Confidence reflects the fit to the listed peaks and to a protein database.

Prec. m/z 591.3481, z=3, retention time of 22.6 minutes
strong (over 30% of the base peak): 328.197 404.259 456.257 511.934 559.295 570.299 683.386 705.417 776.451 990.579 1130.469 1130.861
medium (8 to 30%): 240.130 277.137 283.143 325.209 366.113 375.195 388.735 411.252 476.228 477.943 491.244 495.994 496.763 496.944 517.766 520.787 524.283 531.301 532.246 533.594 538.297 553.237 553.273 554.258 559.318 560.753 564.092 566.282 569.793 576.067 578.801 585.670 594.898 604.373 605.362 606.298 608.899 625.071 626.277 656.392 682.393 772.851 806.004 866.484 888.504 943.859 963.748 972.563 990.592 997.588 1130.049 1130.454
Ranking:
- KQAQNIVTLATSIKEK - high
Modifications: none
Precursor mass error: +1.2 ppm
Matched intensity: 39%
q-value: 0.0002
Neutral mass: 1771.022 Da
Order not shown by the fragments: K1-A3, T8-L9, S12-K16
Peaks accounted for: b2-17 at 240.130, b5-17^2 at 277.137, b3 at 328.197, y7^2 at 388.735, b4 at 456.257, b5-17 at 553.273, b5 at 570.299, precursor-17^3 at 585.670, y5 at 604.373, b6 at 683.386, y6 at 705.417, y7 at 776.451, b8-17 at 866.484, y9-18 at 972.563, y9 at 990.579

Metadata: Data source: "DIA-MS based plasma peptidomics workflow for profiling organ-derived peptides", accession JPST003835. The biological material was derived from Mus musculus. Conditions of this sample: material: kidney; extract: endogenous peptide extract. Digestion enzyme: none used. These spectra were measured on timsTOF HT.